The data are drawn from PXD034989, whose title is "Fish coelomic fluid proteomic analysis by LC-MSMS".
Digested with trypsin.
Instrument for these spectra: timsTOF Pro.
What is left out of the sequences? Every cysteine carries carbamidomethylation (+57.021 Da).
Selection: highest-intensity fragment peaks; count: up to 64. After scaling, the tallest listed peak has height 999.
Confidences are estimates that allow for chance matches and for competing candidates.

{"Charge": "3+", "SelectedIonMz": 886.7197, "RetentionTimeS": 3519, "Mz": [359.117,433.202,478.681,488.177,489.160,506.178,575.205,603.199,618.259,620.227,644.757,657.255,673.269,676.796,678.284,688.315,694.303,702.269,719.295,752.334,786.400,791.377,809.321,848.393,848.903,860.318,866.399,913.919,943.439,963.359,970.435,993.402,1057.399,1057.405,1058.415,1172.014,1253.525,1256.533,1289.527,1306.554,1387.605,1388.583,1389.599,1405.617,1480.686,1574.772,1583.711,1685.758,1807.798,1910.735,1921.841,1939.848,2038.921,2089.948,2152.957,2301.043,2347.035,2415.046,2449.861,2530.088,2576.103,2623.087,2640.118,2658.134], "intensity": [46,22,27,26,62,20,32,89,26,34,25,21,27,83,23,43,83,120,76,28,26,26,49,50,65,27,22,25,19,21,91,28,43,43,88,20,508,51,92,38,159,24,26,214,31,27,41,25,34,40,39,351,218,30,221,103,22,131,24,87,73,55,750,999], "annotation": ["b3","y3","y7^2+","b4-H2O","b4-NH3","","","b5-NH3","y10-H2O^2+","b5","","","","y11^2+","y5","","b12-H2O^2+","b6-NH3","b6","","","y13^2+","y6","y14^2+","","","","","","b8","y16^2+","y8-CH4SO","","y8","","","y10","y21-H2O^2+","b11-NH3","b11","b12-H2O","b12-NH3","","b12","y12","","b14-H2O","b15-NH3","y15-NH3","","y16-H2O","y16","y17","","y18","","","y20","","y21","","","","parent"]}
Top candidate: QDDFNVDENTKVPVTM[Oxidation]MNMEER, probability 95%
Modifications: oxidation on M16; Chemical formula: C108H172N30O42S3; Explained intensity: 72%; Precursor neutral mass: 2657.137 Da; Residues whose order the peaks leave open: D7-E8, P13-V14, N18-M19, E20-R22